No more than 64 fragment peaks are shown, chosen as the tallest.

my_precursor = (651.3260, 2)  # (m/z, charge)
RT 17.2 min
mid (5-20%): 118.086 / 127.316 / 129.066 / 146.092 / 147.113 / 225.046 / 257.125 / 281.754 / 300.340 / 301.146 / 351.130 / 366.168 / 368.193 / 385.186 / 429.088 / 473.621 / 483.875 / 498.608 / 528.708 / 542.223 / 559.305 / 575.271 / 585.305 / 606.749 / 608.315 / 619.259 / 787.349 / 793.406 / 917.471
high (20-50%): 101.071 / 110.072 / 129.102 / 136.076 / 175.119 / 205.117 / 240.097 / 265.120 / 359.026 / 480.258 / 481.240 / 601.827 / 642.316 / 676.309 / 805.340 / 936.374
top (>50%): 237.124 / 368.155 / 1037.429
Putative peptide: QQQLQDK(+114.04)NSV
Probability correct: 90%
Modified residues: a diglycine remnant of ubiquitin on K7 | Molecular formula: C52H88N18O21 | Theoretical neutral mass: 1300.6371 Da | Error: +0.2 ppm | Matched intensity: 31% | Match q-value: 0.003 | Residues whose order the peaks leave open: L4-N8
Fragment ions: 101.071 = a(1); 118.086 = y(1); 205.117 = y(2); 240.097 = b(2)-NH3; 257.125 = b(2); 368.155 = b(3)-NH3; 385.186 = b(3); 480.258 = b(4)-H2O; 481.240 = b(4)-NH3; 608.315 = b(5)-H2O; 642.316 = p-H2O++; 917.471 = y(7)

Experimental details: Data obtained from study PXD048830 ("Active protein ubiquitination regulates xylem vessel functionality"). Taxonomy: Arabidopsis thaliana. The sample: material: seedling; treatment: dexamethasone (DEX); dose: 10 uM; time: 6 h; medium: Murashige and Skoog medium; extract: ubiquitin remnant (K-ε-GG) peptide immunoprecipitation. Digestion protease: trypsin. Measured on Q Exactive Plus (HCD).